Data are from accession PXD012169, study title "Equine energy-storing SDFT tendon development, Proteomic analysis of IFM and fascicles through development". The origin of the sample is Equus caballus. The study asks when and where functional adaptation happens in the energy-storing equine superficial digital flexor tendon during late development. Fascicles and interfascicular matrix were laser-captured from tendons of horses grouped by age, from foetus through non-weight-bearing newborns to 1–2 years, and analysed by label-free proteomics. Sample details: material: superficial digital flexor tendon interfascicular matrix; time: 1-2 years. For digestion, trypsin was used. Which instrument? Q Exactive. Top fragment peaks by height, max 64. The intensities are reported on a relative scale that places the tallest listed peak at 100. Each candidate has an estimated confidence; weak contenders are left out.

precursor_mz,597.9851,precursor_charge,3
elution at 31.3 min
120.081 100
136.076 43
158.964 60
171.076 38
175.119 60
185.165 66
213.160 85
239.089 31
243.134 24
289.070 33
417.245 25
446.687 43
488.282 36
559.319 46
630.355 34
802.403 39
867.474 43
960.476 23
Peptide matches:
- VLVLEMFSAGDAAALER, near certain, 99%
Calculated monoisotopic mass: 1790.9237 Da | Precursor mass error: +5.5 ppm | Explained intensity: 65% | Cleavages seen: 8 of 16 | Protein match: Laminin subunit beta 2 (LAMB2, F7BK38) | Organism: Equus caballus | Order not shown by the fragments: V1-L2, V3-F7, S8-A9, G10-D11, L15-E16
Fragment assignments:
120.081 100 <immonium F>
136.076 43 <unknown>
158.964 60 <unknown>
171.076 38 <unknown>
175.119 60 <y1>
185.165 66 <a2>
213.160 85 <b2>
239.089 31 <unknown>
243.134 24 <int. LE>
289.070 33 <unknown>
417.245 25 <y3>
446.687 43 <unknown>
488.282 36 <y4>
559.319 46 <y5>
630.355 34 <y6>
802.403 39 <y8>
867.474 43 <unknown>
960.476 23 <y10>